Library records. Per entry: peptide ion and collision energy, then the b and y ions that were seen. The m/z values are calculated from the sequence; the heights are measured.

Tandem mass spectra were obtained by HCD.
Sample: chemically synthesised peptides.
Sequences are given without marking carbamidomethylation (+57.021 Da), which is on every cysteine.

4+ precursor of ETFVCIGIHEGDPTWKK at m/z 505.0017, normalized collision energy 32
147.113   36 (y1)
231.098   3 (b2)
275.208   17 (y2)
330.197   87 (y5^2)
460.914   5 (y12^3)
461.287   16 (y3)
514.257   28 (y13^3)
547.280   7 (y14^3)
549.272   39 (y9^2)
562.335   21 (y4)
605.814   5 (y10^2)
634.325   100 (y11^2)
659.388   84 (y5)
690.867   55 (y12^2)
770.882   60 (y13^2)
820.417   13 (y14^2)
831.436   17 (y7)
960.479   18 (y8)
1097.537   6 (y9)
1267.643   5 (y11)

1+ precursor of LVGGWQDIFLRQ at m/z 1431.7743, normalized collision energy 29
563.330   14 (y4)
676.414   100 (y5)
756.367   12 (b7)
791.441   8 (y6)
869.452   12 (b8)
1016.520   6 (b9)
1162.600   6 (y9)
1285.705   33 (b11)

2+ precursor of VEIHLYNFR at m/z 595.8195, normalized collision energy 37
175.119   14 (y1)
229.118   48 (b2)
240.134   1 (b4^2)
322.187   6 (y2)
342.202   1 (b3)
425.222   59 (y6^2)
436.230   10 (y3)
479.261   9 (b4)
481.764   5 (y7^2)
546.285   2 (y8^2)
592.345   2 (b5)
599.294   75 (y4)
712.378   100 (y5)
849.437   57 (y6)
869.452   1 (b7)
962.521   20 (y7)
1091.563   5 (y8)

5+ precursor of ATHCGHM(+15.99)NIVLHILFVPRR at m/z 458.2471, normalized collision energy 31
173.092   18 (b2)
175.119   52 (y1)
214.640   8 (y3^2)
264.174   3 (y4^2)
310.151   2 (b3)
332.635   11 (b6^2)
337.708   21 (y5^2)
346.550   40 (y8^3)
384.245   9 (y9^3)
394.250   89 (y6^2)
428.273   31 (y3)
450.793   100 (y7^2)
463.174   32 (b8^2)
519.322   66 (y8^2)
519.716   26 (b9^2)
527.341   7 (y4)
569.250   11 (b10^2)
575.864   66 (y9^2)
625.398   62 (y10^2)
674.410   20 (y5)
681.940   17 (y11^2)
694.322   3 (b12^2)
738.962   15 (y12^2)
787.494   26 (y6)
900.578   3 (y7)

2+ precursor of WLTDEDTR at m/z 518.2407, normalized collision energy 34
175.119   7 (y1)
276.167   96 (y2)
300.171   7 (b2)
391.194   8 (y3)
401.218   1 (b3)
520.236   26 (y4)
635.263   21 (y5)
736.311   100 (y6)
849.395   37 (y7)

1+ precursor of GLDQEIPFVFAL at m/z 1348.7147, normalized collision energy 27
286.140   8 (b3)
449.276   4 (y4)
543.241   31 (b5)
656.325   28 (b6)
693.397   100 (y6)
806.481   10 (y7)
900.446   8 (b8)
999.515   32 (b9)
1146.583   10 (b10)
1217.620   17 (b11)

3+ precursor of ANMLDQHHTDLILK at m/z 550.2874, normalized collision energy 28
147.113   15 (y1)
186.087   49 (b2)
260.197   15 (y2)
317.128   11 (b3)
373.281   2 (y3)
420.253   3 (y7^2)
486.365   8 (y4)
488.782   10 (y8^2)
552.812   13 (y9^2)
582.249   3 (b10^2)
610.325   68 (y10^2)
638.791   8 (b11^2)
666.867   87 (y11^2)
695.333   6 (b12^2)
702.440   7 (y6)
732.387   100 (y12^2)
751.875   1 (b13^2)
789.409   23 (y13^2)
976.557   3 (y8)

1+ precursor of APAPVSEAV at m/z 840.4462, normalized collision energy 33
118.086   2 (y1)
169.097   56 (b2)
189.123   18 (y2)
240.134   31 (b3)
318.166   2 (y3)
337.187   33 (b4)
405.198   15 (y4)
436.255   34 (b5)
504.266   2 (y5)
523.287   7 (b6)
601.319   100 (y6)
652.330   25 (b7)
672.356   9 (y7)
723.367   12 (b8)
769.409   11 (y8)

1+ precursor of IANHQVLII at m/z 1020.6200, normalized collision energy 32
436.230   28 (b4)
564.289   93 (b5)
663.357   100 (b6)
722.456   5 (y6)
776.441   70 (b7)
889.525   29 (b8)